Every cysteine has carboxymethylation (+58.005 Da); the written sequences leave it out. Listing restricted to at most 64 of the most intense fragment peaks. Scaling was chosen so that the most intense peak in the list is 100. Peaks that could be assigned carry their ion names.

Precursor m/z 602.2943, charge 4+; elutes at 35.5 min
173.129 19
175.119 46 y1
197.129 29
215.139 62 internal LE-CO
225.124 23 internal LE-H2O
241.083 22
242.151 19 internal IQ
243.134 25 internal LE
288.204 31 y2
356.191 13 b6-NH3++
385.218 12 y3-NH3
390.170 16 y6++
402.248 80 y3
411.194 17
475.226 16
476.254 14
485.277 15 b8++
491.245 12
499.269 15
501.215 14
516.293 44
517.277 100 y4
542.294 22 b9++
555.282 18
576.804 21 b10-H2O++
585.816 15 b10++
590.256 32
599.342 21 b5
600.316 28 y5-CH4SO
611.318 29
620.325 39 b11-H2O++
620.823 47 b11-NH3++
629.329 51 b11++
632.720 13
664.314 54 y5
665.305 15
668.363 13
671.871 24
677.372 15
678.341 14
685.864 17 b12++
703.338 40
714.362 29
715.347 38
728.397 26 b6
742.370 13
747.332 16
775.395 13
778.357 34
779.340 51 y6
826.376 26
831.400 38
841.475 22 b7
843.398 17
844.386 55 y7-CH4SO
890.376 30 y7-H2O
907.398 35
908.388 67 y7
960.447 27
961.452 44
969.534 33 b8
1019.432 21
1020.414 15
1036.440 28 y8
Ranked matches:
#1 DKNKLEIQNSSIQEDM[+15.9949]N[+0.9840]NLR | highly likely, 95%
Modified residues: oxidation on M16 and deamidation on N17
Molecular formula: C97H164N30O39S
Mass error: -0.5 ppm
Matched intensity: 58%
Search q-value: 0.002
Observed mass: 2405.148 Da

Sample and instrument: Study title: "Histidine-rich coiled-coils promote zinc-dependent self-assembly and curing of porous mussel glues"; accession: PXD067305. Sample: Mytilus edulis. Protease for the digest: trypsin. The experiment used Orbitrap Fusion as its mass spectrometer.